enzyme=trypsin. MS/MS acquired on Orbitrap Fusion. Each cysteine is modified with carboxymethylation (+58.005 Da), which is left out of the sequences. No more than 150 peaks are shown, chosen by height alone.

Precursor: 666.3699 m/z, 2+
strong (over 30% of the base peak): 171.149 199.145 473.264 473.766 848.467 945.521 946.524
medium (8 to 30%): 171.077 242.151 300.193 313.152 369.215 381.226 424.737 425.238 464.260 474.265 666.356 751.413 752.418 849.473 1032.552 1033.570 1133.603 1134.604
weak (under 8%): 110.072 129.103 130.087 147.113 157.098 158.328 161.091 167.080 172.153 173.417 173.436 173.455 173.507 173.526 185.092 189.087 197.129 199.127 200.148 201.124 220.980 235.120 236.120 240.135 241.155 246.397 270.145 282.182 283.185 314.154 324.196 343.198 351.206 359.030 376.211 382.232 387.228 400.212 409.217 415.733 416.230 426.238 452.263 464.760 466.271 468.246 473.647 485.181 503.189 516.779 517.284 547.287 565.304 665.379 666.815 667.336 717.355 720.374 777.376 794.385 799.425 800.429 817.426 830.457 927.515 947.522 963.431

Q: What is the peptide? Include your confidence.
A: VVTSPPPTTAPHK, firm

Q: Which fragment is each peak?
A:
  110.072 immonium H
  129.103 y1-H2O+
  130.087 y1-NH3+
  147.113 y1+
  157.098 int(SP-CO)
  161.091 int(TS-CO)
  171.077 int(TS-H2O)
  171.149 a2+
  172.153 a2+ isotope
  185.092 int(SP)
  189.087 int(TS)
  199.145 b2+
  200.148 b2+ isotope
  201.124 int(VT)
  235.120 int(PH)
  270.145 int(TAP)
  282.182 b3-H2O+
  283.185 b3-H2O+ isotope
  300.193 b3+
  369.215 b4-H2O+
  376.211 y7++
  381.226 y3+
  382.232 y3+ isotope
  387.228 b4+
  415.733 y8-H2O++
  424.737 y8++
  425.238 y8++ isotope
  452.263 y4+
  464.260 y9-H2O++
  464.760 y9-H2O++ isotope
  466.271 b5-H2O+
  468.246 int(PPTTA)
  473.264 y9++
  473.766 y9++ isotope
  474.265 y9++ 2nd isotope
  516.779 y10++
  517.284 y10++ isotope
  565.304 int(PPPTTA)
  751.413 y7+
  752.418 y7+ isotope
  830.457 y8-H2O+
  848.467 y8+
  849.473 y8+ isotope
  927.515 y9-H2O+
  945.521 y9+
  946.524 y9+ isotope
  947.522 y9+ 2nd isotope
  1032.552 y10+
  1133.603 y11+
  1134.604 y11+ isotope

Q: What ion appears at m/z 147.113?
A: m/z 147.113 is assigned as y1+, that is, the last residue (K), charge 1+.